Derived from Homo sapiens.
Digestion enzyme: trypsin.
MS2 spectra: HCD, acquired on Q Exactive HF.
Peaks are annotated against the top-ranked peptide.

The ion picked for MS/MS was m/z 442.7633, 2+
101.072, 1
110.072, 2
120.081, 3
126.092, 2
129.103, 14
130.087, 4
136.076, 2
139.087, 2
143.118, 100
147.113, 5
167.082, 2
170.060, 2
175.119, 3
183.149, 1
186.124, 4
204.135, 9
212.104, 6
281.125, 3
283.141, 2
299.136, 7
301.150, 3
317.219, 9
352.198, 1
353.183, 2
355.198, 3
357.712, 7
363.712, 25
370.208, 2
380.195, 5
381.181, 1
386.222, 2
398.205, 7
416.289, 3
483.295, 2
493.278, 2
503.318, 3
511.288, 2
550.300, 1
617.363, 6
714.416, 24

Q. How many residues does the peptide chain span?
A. Length: 8 residues.

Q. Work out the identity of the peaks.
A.
m/z 147.113: y1+
m/z 204.135: y2+
m/z 317.219: y3+
m/z 416.289: y4+
m/z 503.318: y5+
m/z 617.363: y6+
m/z 714.416: y7+
m/z 357.712: y7++
m/z 129.103: y1-H2O+
m/z 130.087: y1-NH3+
m/z 186.124: y2-H2O+
m/z 550.300: b5-H2O+
m/z 143.118: a1+
m/z 212.104: internal-PN
m/z 281.125: internal-PNS-H2O
m/z 283.141: internal-NSV-H2O
m/z 299.136: internal-PNS
m/z 301.150: internal-NSV
m/z 398.205: internal-PNSV
m/z 511.288: internal-PNSVL

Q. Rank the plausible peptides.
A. [Carbamidomethyl]-LPNSVLGK (probable, 90%)

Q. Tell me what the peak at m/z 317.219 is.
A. Ion: y3+. m/z: 317.219. Corresponds to the last 3 residues (LGK), charge 1+.

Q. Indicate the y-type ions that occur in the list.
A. y1, y2, y3, y4, y5, y6 and y7.